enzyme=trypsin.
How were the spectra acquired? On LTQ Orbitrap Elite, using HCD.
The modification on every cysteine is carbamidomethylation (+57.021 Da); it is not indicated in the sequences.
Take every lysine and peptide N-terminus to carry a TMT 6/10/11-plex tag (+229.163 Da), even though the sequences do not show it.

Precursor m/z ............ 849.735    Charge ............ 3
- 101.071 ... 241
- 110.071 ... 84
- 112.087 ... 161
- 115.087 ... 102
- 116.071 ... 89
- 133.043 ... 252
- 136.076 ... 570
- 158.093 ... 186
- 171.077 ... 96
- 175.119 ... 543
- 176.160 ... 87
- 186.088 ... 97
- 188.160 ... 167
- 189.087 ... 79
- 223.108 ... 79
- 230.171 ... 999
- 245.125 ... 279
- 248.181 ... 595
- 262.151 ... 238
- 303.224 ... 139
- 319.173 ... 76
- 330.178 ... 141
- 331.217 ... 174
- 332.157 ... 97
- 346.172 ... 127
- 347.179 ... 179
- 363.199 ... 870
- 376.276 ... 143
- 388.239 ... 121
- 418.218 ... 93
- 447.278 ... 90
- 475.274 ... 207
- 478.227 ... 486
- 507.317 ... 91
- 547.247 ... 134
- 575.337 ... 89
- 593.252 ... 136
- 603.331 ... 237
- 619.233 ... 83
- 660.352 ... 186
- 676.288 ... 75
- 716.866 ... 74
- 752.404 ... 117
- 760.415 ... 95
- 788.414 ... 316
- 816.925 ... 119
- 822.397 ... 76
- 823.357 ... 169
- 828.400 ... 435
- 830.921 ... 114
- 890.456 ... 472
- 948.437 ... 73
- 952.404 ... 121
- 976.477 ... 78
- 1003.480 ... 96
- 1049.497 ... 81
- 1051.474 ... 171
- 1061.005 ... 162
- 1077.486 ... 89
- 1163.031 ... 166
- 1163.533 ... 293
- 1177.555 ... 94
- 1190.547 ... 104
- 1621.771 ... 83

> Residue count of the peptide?
The peptide has 20 residues.

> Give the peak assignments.
y1+ +R (175.119), y2+ +S (262.151), y3+ +T (363.199), y4+ +D (478.227), y5+ +D (593.252), b1+ +T (331.217), b2+ +G (388.239), b3+ +S (475.274), b4+ +Q (603.331), b5+ +G (660.352), b6+ +Q (788.414), b7+ +C (948.437), b8+ +T (1049.497), b9+ +Q (1177.555), b11++ +VR (716.866), b13++ +VE (830.921), y1-NH3+ (158.093), y2-NH3+ (245.125), y3-NH3+ (346.172), y6-CH4SO+ (676.288), y7-CH4SO+ (823.357), y8-CH4SO+ (952.404), y9-CH4SO+ (1051.474), b13-NH3++ (822.397), a1+ (303.224), a3+ (447.278), a4+ (575.337), a6+ (760.415), precursor-CH4SO+++ (828.400), immonium Q (101.071), immonium R-NH3 (112.087), immonium C(cam) (133.043), whole tag (230.171)

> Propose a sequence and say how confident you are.
TGSQGQCTQVRVEFM(ox)DDTSR
Est. probability: 99%